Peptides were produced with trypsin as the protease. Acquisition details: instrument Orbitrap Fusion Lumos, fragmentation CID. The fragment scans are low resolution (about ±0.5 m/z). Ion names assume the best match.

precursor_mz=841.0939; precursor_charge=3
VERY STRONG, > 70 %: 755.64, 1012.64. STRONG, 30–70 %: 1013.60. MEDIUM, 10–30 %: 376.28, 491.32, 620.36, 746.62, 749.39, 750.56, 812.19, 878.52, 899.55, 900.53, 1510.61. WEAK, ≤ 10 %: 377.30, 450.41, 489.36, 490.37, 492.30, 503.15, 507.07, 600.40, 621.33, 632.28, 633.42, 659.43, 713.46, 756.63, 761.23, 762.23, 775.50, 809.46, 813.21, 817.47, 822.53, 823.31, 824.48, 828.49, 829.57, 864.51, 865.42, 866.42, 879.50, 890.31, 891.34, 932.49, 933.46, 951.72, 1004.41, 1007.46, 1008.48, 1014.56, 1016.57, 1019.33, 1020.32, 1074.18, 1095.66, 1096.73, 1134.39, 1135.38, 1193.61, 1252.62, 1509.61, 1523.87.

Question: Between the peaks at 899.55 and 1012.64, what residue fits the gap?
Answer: A gap of 113.09 fits leucine or isoleucine (L/I), residue mass 113.08.

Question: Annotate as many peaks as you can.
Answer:
| m/z | ion |
|---|---|
| 376.28 | y1 +K[+229.1629] |
| 491.32 | y2 +D |
| 620.36 | y3 +E |
| 749.39 | y4 +E |
| 878.52 | y5 +E |
| 1007.46 | y6 +E |
| 1509.61 | y10 |
| 755.64 | y10++ |
| 812.19 | y11++ +L |
| 600.40 | b4 |
| 713.46 | b5 +L |
| 828.49 | b6 +D |
| 899.55 | b7 +A |
| 1012.64 | b8 +L |
| 822.53 | b13++ |
| 746.62 | y10-H2O++ |
| 377.30 | y1 isotope |
| 492.30 | y2 isotope |
| 621.33 | y3 isotope |
| 879.50 | y5 isotope |
| 900.53 | b7 isotope |
| 1013.60 | b8 isotope |

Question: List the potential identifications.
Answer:
1) [+229.1629]-ILGSLDALPM[+15.9949]EEEEEEDK[+229.1629] (almost certain, 99%)

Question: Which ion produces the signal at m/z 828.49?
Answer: m/z 828.49 is assigned as b6, that is, the first 6 residues (ILGSLD), charge 1+.

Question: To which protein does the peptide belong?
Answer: Cell division cycle-associated protein 7 (CDCA7, Q9BWT1), residues 187 to 204.